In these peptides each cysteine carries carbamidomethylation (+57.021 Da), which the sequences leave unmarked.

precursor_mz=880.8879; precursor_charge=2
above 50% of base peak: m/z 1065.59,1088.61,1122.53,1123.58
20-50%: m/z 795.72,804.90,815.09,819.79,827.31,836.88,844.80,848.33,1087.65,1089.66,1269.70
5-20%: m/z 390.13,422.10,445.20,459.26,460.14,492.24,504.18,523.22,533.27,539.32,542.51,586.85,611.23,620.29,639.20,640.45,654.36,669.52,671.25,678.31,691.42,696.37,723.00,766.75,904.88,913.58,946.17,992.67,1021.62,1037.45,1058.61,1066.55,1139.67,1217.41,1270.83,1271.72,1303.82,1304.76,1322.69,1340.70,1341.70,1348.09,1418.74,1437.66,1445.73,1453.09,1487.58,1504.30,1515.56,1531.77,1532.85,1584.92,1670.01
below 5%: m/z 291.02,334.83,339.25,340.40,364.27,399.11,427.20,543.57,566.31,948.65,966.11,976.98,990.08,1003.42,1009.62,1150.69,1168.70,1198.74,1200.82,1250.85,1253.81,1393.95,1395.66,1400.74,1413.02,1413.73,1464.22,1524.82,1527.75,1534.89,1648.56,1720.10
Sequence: GYEAAFGPIDETM[Oxidation]ESK
Confidence in the match: fairly confident, 90%
Molecular formula: C76H113N17O29S | Monoisotopic mass: 1759.7611 Da | Precursor error: +0.1 ppm | Matched intensity: 34% | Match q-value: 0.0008 | Neutral mass: 1759.761 Da
Ions assigned:
mz,ion
492.24,b5
639.20,b6
671.25,y12²⁺
678.31,b7-H2O
696.37,b7
1003.42,b10-H2O
1021.62,b10
1065.59,y9
1066.55,y9 isotope
1122.53,y10
1123.58,y10 isotope
1150.69,b11
1269.70,y11
1270.83,y11 isotope
1322.69,y12-H2O
1340.70,y12
1341.70,y12 isotope
1527.75,b14

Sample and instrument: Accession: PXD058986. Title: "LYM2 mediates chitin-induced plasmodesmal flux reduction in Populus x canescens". Derived from Populus tremula x Populus alba. Experimental condition: strain: INRA 717-1B4; material: leaf; extract: chitin bead affinity pull-down, SDS-PAGE gel slice in-gel tryptic digest. Protease used: trypsin. Spectra were acquired on LTQ Orbitrap Velos. Fragment masses are of low resolution, good to about 0.5 m/z.